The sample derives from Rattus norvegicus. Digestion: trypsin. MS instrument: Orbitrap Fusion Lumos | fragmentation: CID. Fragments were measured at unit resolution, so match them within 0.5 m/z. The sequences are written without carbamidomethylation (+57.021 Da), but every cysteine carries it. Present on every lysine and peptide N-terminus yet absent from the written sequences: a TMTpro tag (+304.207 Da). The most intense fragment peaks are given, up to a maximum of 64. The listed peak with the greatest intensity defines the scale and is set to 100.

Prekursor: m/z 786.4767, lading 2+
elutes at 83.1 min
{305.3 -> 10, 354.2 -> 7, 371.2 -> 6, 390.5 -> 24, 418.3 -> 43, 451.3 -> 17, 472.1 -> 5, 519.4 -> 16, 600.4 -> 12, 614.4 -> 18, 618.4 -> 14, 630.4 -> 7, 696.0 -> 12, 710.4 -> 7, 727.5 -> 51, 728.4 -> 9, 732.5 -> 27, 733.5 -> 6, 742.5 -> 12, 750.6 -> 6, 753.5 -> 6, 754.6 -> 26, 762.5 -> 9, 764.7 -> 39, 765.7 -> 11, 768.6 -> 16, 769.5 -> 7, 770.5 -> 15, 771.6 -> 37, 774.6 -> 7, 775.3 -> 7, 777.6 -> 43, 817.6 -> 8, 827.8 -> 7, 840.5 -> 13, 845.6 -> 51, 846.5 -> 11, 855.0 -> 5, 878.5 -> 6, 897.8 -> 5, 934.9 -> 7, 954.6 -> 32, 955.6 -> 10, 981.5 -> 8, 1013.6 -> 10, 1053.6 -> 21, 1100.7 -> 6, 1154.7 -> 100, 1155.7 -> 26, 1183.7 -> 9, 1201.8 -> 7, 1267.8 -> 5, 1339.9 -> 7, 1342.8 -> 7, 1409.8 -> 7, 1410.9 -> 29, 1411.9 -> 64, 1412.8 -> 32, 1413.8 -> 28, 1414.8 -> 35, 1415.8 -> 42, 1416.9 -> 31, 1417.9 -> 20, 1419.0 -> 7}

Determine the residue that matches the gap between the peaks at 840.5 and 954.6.
Between the peaks lies a gap of 114.1, matching asparagine (N), for which the residue mass is 114.0.

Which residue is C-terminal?
R = arginine.

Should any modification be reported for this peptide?
No, none to report.

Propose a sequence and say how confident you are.
1. ITVNLPASTPVR, 99%

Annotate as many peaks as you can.
1154.7: y11
845.6: b5
727.5: y7
777.6: p-H2O(2+)
418.3: b1
954.6: y9
732.5: b4
1155.7: y11+i
390.5: a1
1053.6: y10
519.4: b2
618.4: b3
840.5: y8
600.4: b3-H2O
846.5: b5+i
1013.6: b7
955.6: y9+i
728.4: y7+i
1183.7: b9-H2O
817.6: a5
1201.8: b9
354.2: y3-NH3
710.4: y7-NH3
630.4: y6
371.2: y3
1100.7: b8
733.5: b4+i

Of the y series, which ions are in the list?
y3, y6, y7, y8, y9, y10 and y11.

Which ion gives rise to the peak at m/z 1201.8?
m/z 1201.8 is identified as b9, representing the first 9 residues (ITVNLPAST), charge 1+.